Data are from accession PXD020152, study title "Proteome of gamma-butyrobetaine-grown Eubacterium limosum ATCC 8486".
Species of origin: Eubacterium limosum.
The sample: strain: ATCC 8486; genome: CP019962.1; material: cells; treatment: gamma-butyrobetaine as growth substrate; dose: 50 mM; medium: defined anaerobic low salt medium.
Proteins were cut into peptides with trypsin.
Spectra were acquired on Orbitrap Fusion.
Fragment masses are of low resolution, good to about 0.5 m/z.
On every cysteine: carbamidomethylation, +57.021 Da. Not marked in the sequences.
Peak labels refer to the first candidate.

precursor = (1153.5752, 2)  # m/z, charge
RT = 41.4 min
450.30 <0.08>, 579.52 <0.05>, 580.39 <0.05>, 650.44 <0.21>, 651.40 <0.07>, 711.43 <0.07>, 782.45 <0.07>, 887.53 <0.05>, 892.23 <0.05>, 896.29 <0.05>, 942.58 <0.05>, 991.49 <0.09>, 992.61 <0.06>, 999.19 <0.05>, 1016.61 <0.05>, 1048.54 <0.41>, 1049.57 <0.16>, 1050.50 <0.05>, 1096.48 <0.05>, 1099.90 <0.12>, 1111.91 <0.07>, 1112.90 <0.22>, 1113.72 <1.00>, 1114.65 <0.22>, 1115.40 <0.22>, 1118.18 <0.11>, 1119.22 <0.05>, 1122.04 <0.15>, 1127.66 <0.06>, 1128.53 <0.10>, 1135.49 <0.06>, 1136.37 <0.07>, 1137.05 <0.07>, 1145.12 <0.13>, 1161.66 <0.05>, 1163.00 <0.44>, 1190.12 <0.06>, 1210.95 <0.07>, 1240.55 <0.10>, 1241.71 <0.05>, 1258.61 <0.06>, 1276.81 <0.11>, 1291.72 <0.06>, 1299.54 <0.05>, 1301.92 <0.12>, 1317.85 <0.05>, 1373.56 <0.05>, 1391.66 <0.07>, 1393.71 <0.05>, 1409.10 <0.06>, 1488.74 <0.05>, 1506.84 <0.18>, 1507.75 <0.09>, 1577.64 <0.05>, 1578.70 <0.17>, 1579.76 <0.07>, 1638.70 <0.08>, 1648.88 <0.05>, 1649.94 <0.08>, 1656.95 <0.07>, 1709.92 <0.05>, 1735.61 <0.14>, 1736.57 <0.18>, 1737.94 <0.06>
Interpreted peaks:
450.30 → y4
579.52 → y5
650.44 → y6
651.40 → y6 13C
711.43 → b8-H2O
782.45 → b9-H2O
887.53 → a10
991.49 → y9
992.61 → y9 13C
1016.61 → b11
1048.54 → y10
1049.57 → y10 13C
1118.18 → y22 2+
1127.66 → b12-H2O
1128.53 → b12-NH3
1161.66 → y11
1240.55 → b13-H2O
1258.61 → b13
1373.56 → y13-H2O
1391.66 → y13
1488.74 → y14-H2O
1506.84 → y14
1507.75 → y14 13C
1577.64 → y15
1638.70 → b17-H2O
1648.88 → y16
1656.95 → b17
1709.92 → b18-H2O
1735.61 → y17
1736.57 → y17 13C
Top hit: AQ(+0.98)VASISAADTEIGDLIAEAMTK - 0.85
Modified residues: deamidation on Q2 | Formula: C97H164N24O38S | Calculated mass: 2305.1359 Da | Backbone bonds with an ion: 13 of 22 | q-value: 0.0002 | Precursor neutral mass: 2305.136 Da | Residues whose order the peaks leave open: Q2-I6, D15-I17, A20-K23